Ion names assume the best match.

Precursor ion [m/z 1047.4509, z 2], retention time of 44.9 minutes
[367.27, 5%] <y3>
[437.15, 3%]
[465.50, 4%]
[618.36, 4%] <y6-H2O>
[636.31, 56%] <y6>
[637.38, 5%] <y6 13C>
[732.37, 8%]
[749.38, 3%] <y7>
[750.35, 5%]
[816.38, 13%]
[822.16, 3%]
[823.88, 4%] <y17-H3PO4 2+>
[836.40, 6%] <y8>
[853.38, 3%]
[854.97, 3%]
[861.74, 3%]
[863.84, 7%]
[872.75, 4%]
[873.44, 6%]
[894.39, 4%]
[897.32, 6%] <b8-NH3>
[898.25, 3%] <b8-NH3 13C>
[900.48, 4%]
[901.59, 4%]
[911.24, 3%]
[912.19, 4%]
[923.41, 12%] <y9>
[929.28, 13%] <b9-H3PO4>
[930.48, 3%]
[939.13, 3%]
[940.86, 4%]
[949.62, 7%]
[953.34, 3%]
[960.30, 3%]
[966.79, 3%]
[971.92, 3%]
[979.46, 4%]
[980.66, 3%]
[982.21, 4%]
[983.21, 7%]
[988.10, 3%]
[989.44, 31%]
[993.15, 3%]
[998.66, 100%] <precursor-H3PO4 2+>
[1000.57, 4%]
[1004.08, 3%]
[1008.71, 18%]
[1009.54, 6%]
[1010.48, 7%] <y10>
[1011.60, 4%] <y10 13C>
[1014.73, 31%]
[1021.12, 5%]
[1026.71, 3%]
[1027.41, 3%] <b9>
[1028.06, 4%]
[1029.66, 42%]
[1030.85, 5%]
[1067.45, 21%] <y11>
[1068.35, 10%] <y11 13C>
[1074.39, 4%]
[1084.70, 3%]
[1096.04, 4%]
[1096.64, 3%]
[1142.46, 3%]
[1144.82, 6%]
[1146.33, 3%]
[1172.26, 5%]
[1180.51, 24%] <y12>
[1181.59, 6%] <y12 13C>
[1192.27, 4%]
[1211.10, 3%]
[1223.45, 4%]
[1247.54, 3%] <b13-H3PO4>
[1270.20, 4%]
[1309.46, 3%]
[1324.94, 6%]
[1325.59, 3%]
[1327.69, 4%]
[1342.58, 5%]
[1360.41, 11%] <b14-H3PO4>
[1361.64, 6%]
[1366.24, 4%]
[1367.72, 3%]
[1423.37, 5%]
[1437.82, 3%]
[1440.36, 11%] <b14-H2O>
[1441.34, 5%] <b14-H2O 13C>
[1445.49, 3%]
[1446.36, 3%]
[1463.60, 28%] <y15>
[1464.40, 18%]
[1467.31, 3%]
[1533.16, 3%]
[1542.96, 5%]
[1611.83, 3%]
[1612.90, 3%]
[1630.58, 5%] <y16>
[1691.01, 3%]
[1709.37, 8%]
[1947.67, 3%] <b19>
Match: SFDNS[Phospho]PGELGSSSLPTAGYK - 0.90
Modifications: phosphorylation on S5
Chemical formula: C87H133N22O36P
Calculated mass: 2092.8990 Da
Error: -5.6 ppm
Explained intensity: 46%
Backbone bonds with an ion: 11 of 19
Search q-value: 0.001
Species: Mus musculus
Measured neutral mass: 2092.887 Da

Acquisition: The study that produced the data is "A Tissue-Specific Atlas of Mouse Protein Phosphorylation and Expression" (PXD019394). The sample was taken from Mus musculus. The sample: run type: fraction series; material: testis; extract: phosphopeptides, SCX-IMAC enrichment; fraction: 4. Cleavage enzyme: trypsin. The measurements used LTQ Orbitrap as the mass spectrometer and CID for fragmentation. Fragment m/z values are accurate only to about 0.5.